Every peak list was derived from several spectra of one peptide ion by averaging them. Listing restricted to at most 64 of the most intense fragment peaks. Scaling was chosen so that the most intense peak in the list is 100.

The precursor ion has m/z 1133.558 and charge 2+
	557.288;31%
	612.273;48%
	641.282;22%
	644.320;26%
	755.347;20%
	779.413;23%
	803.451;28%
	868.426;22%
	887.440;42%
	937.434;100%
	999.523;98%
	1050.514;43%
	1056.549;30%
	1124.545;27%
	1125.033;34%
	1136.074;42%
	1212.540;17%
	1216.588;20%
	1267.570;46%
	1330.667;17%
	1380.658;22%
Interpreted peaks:
m/z 557.288: b6
m/z 612.273: y5
m/z 644.320: b7
m/z 755.347: b8-H2O
m/z 868.426: b9-H2O
m/z 937.434: y8
m/z 999.523: b10
m/z 1050.514: y9
m/z 1056.549: b11
m/z 1124.545: parent-H2O++
m/z 1125.033: parent-NH3++
m/z 1216.588: b12
m/z 1267.570: y11
m/z 1380.658: y12
Match: LGVESASELLGC(+57.02)LPDIAC(+57.02)YAK (high, 90%)
Modifications: carbamidomethylation on C12 and carbamidomethylation on C18
Calculated mass: 2265.1021 Da
Cleavages seen: 8 of 20
Order not fixed by the main ion series: L1-A6, E8-L9, P14-I16, A17-K21

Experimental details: The sample derives from Zea mays. Dissociation method: CID.